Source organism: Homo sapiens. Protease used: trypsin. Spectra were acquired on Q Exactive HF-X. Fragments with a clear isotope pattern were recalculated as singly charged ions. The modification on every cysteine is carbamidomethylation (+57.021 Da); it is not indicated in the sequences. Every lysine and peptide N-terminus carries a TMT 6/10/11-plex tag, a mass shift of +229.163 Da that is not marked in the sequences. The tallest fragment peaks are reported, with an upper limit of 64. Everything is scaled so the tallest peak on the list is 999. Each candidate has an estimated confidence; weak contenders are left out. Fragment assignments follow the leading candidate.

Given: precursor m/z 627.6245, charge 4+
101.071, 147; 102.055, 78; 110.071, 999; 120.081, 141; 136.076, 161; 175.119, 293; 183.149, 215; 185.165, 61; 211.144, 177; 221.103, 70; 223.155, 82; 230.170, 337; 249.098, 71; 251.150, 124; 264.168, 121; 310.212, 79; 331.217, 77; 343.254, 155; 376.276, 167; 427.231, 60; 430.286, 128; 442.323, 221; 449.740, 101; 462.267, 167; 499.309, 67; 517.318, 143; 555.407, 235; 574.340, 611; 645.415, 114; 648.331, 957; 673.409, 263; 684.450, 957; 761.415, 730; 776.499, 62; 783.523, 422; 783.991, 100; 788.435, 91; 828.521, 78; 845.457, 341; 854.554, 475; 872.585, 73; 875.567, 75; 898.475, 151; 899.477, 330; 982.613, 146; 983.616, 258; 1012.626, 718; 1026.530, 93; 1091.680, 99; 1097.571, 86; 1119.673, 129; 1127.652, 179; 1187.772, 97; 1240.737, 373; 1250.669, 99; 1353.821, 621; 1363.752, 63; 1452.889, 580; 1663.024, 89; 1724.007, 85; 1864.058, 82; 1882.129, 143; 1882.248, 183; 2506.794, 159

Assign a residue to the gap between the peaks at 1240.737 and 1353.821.
A difference of 113.084 is observed; it matches leucine or isoleucine (L/I), residue mass 113.084.

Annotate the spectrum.
175.119 [y1+], 776.499 [y4+], 875.567 [y5+], 1012.626 [y6+], 1127.652 [y7+], 1240.737 [y8+], 1353.821 [y9+], 1452.889 [y10+], 1663.024 [y12+], 331.217 [b1+], 430.286 [b2+], 517.318 [b3+], 574.340 [b4+], 673.409 [b5+], 788.435 [b6+], 845.457 [b7+], 499.309 [b3-H2O+], 645.415 [a5+], 310.212 [internal-PLV], 110.071 [imm H], 120.081 [imm F], 230.170 [intact tag]

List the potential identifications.
TVSGVN(deam)GPLVILDHVKFPR
P(correct): 99%

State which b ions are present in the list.
b1, b2, b3, b4, b5, b6 and b7.